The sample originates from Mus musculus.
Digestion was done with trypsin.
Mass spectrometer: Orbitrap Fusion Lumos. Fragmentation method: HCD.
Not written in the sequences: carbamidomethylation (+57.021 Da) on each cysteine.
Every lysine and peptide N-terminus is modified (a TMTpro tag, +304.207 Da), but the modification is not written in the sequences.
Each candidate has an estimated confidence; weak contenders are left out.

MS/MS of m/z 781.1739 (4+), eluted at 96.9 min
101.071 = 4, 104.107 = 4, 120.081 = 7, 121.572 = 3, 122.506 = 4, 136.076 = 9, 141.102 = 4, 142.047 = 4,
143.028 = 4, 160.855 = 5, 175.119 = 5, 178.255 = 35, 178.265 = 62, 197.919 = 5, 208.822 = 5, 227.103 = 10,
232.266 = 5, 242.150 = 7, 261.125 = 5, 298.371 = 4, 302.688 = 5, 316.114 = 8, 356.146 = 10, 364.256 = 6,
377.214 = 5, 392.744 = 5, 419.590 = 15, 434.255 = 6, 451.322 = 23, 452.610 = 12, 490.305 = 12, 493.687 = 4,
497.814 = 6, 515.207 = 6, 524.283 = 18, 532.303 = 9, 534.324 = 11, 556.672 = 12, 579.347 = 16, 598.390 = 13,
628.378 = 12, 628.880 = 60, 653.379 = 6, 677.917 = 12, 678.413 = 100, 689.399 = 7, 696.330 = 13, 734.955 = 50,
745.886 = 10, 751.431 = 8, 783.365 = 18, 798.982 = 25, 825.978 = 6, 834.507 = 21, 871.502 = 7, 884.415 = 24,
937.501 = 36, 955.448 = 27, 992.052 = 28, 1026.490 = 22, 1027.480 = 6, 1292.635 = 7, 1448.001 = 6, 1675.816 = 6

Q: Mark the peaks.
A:
175.119 y1
524.283 y4
696.330 y6
783.365 y7
884.415 y8
955.448 y9
1026.490 y10
497.814 b3²⁺
579.347 b4²⁺
628.880 b5²⁺
678.413 b6²⁺
734.955 b7²⁺
798.982 b8²⁺
834.507 b9²⁺
992.052 b12²⁺
825.978 b9-NH3²⁺
242.150 internal IQ
316.114 internal AED
101.071 Imm-Q
136.076 Imm-Y

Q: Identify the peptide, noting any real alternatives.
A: KQEYVVIQAAEDLAATSGDSVYR
How sure: near certain, 99%

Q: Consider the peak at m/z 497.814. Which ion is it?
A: The peak at m/z 497.814 is the ion b3²⁺, which here means the first 3 residues (KQE), charge 2+.